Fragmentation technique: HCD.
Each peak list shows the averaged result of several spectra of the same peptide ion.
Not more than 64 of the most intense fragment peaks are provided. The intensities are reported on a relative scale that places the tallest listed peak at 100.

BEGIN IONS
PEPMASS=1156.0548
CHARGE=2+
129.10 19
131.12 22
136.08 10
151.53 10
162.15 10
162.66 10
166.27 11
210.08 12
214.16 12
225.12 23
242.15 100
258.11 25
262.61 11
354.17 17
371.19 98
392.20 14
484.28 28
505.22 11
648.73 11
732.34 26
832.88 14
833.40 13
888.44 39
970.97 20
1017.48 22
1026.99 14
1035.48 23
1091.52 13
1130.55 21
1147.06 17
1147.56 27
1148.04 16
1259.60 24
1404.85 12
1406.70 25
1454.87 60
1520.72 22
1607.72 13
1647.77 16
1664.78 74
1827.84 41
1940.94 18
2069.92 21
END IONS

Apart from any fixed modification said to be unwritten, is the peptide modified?
No reportable modification.

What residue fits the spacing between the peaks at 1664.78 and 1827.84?
Taking the difference yields 163.06, in agreement with tyrosine (Y), residue mass 163.06.

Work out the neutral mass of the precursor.
It comes to 2310.095 Da, via (m/z − 1.00728) × 2.

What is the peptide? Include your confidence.
- LQELYGSNFEIERPNENMK, 99%

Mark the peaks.
242.15 [b2], 371.19 [b3], 1664.78 [y14], 1827.84 [y15], 888.44 [y7], 484.28 [b4], 1147.56 [prec-NH3++], 732.34 [y6], 1406.70 [y11], 258.11 [internal QE], 1259.60 [y10], 1035.48 [y17++], 225.12 [b2-NH3], 1520.72 [y12], 1017.48 [y8], 1130.55 [y9], 970.97 [y16++], 129.10 [y1-H2O], 1940.94 [y16], 1147.06 [prec-H2O++], 354.17 [b3-NH3], 1148.04 [prec-NH3++ isotope], 1647.77 [y14-NH3], 832.88 [y14++], 392.20 [y3], 1026.99 [y17-NH3++], 214.16 [a2], 136.08 [imm(Y)]

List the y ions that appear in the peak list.
y3, y6, y7, y8, y9, y10, y11, y12, y14, y15, y16 and y17.

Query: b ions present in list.
b2, b3 and b4.